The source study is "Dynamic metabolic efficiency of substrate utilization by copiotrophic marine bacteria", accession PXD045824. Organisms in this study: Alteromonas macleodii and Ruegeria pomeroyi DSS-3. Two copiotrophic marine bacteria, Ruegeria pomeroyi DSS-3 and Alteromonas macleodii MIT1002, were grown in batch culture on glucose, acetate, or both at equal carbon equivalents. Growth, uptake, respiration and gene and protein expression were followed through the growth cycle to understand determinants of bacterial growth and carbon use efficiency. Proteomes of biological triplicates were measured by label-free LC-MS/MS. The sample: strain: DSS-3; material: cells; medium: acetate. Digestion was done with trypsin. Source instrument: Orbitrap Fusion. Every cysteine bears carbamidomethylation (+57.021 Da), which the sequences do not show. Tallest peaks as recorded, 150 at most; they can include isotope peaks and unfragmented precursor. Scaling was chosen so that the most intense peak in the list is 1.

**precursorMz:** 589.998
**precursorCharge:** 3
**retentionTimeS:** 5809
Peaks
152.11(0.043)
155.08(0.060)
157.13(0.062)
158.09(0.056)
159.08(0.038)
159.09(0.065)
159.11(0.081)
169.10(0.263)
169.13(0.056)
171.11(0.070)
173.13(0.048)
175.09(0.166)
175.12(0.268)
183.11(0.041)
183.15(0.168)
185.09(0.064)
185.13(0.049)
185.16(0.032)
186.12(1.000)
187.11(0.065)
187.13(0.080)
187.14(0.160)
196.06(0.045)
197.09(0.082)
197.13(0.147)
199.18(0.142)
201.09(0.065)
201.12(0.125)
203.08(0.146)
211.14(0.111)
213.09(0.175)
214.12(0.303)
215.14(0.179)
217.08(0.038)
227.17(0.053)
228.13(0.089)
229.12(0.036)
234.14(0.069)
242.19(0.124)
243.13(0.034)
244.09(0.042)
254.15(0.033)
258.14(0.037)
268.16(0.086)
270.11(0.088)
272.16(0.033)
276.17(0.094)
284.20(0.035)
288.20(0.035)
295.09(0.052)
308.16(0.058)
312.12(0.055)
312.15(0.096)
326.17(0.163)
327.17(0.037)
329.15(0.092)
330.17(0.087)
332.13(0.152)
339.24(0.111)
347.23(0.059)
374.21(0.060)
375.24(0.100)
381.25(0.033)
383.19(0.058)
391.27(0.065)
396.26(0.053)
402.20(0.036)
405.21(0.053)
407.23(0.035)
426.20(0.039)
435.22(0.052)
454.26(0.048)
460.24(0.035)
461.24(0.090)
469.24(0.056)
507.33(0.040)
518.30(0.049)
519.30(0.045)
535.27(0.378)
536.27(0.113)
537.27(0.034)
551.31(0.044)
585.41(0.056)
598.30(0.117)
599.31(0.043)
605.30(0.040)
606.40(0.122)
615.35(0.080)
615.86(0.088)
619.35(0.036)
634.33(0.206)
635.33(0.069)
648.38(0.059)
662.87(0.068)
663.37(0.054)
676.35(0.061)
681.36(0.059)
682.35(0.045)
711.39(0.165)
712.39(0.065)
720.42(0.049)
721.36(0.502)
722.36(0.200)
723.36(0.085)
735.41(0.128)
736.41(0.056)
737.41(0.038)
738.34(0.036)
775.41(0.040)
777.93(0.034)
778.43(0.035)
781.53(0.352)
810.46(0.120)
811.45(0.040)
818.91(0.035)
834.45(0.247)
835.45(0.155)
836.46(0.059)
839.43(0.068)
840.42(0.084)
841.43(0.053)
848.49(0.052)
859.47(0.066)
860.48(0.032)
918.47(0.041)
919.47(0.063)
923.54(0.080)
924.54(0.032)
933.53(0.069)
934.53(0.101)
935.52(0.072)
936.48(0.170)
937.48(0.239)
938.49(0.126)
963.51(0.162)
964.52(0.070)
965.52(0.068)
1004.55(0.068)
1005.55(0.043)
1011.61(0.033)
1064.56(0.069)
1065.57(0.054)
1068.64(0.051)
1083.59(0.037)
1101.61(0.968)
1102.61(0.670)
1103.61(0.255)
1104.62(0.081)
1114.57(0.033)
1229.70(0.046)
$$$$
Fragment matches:
y1-NH3+ 158.09
y1+ 175.12
a2+ 186.12
a2+ M+1 187.13
b2-NH3+ 197.09
b2+ 214.12
int(PAV) 268.16
int(AVL) 284.20
y2+ 288.20
b3-NH3+ 312.12
int(VDP) 312.15
int(DPL) 326.17
int(DPL) M+1 327.17
b3+ 329.15
int(PLK) 339.24
y3+ 375.24
int(PAVL) 381.25
int(KPAV) 396.26
b4+ 426.20
int(DPLK) 454.26
int(PLKPA) 507.33
y4+ 535.27
y4+ M+1 536.27
y10++ 551.31
int(PLKPAV) 606.40
y11++ 615.35
y11++ M+1 615.86
y5+ 634.33
y5+ M+1 635.33
y13++ 720.42
y6+ 721.36
y6+ M+1 722.36
y6+ M+2 723.36
y7+ 834.45
y7+ M+1 835.45
y7+ M+2 836.46
b9+ 934.53
y9+ 1004.55
y9+ M+1 1005.55
y10-H2O+ 1083.59
y10+ 1101.61
y10+ M+1 1102.61
y10+ M+2 1103.61
y10+ M+3 1104.62
y11+ 1229.70
Peptide call: NVDPLKPAVLSVCSLR
Confidence in the match: 0.99
Formula: C77H134N22O23S | Monoisotopic mass: 1766.9713 Da | Bonds covered: 13 of 15 | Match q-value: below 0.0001 | Species: Ruegeria pomeroyi | Stretches of unproven order: N1-V2, A8-V9